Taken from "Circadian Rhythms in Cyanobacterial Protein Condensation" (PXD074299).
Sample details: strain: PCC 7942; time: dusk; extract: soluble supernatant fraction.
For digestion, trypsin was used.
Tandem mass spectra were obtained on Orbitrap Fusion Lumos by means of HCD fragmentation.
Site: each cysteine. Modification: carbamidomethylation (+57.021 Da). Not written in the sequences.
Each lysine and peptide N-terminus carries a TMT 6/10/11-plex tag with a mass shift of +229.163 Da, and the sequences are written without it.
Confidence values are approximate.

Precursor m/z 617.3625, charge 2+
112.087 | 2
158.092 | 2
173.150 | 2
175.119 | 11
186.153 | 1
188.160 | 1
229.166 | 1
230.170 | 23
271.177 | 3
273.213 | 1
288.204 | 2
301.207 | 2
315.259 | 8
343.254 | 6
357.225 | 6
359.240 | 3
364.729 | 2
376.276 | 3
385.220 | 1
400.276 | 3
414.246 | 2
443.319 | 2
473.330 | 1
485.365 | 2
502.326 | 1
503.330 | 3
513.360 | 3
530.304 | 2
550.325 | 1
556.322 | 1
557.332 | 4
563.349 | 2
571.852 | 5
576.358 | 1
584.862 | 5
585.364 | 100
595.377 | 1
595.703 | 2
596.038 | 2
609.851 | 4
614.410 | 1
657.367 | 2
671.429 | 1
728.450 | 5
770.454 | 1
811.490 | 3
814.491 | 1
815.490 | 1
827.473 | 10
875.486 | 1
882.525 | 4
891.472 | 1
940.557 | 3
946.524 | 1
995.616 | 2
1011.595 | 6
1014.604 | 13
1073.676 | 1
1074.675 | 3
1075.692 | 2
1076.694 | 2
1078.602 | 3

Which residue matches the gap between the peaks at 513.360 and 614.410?
Gap: 101.050 | Match: threonine (T) | Residue mass: 101.048

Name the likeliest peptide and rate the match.
IGLTGGM(ox)AIR (high, 99%)

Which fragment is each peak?
112.09 Imm-R-NH3 | 158.09 y(1)-NH3 | 175.12 y(1) | 230.17 cleaved tag | 271.18 y(2)-NH3 | 288.20 y(2) | 315.26 a(1) | 343.25 b(1) | 359.24 y(3) | 400.28 b(2) | 485.37 a(3) | 513.36 b(3) | 556.32 y(6)-CH4SO | 585.36 p-CH4SO(2+) | 614.41 b(4) | 657.37 y(7)-CH4SO | 671.43 b(5) | 728.45 b(6) | 770.45 y(8)-CH4SO | 811.49 b(7)-CH4SO | 827.47 y(9)-CH4SO | 875.49 b(7) | 882.53 b(8)-CH4SO | 891.47 y(9) | 946.52 b(8) | 995.62 b(9)-CH4SO